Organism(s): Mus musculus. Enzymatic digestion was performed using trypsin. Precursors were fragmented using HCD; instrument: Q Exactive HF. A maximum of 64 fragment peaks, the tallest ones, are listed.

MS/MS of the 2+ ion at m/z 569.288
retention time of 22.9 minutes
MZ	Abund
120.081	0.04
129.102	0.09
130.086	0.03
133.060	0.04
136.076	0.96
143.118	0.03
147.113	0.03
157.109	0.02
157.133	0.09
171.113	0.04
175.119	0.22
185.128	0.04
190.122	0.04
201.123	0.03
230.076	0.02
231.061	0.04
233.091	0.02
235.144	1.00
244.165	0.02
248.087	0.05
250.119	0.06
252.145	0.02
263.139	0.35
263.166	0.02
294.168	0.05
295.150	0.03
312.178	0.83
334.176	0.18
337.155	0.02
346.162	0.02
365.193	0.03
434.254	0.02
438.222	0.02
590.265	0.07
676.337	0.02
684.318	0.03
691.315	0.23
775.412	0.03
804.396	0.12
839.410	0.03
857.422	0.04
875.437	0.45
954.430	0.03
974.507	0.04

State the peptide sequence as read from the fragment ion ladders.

Charge 2+ and m/z 569.288 put the neutral mass of the precursor at 1136.561 Da.

y ladder (C-terminus first), start = water + proton (19.018):
y1 175.119: +156.101 = R
y2 312.178: +137.059 = H
y4 590.265: +278.087 = a gap consistent with D + Y, or M + M(+15.99)
y5 691.315: +101.050 = T
y6 804.396: +113.081 = L/I
y7 875.437: +71.041 = A
y8 974.507: +99.070 = V
Gap between the last y ion and the whole peptide (MH+): 163.06 = Y

b fragments, read from the N-terminus, starting with one proton (1.007):
b2 263.139: +262.132 = a gap consistent with V + Y
b3 334.176: +71.037 = A

What the steps support is YVALT{278.087}HR; they leave the rest open. L stands for leucine or isoleucine, which have the same mass.

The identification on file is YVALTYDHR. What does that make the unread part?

278.087 = YD (calculated 278.090)
Whole peptide: calculated 1136.561 Da, measured 1136.561.

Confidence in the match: almost certain, 99%
Peak identities: 175.12 [y1]; 312.18 [y2]; 590.27 [y4]; 691.32 [y5]; 346.16 [y5^2+]; 804.40 [y6]; 875.44 [y7]; 438.22 [y7^2+]; 974.51 [y8]; 263.14 [b2]; 334.18 [b3]; 157.11 [y1-18]; 294.17 [y2-18]; 295.15 [y2-17]; 337.16 [y5-18^2+]; 857.42 [y7-18]; 235.14 [a2]; 143.12 [int(VA-28)]; 157.13 [int(AL-28)]; 171.11 [int(VA)]; 185.13 [int(AL)]; 136.08 [imm Y]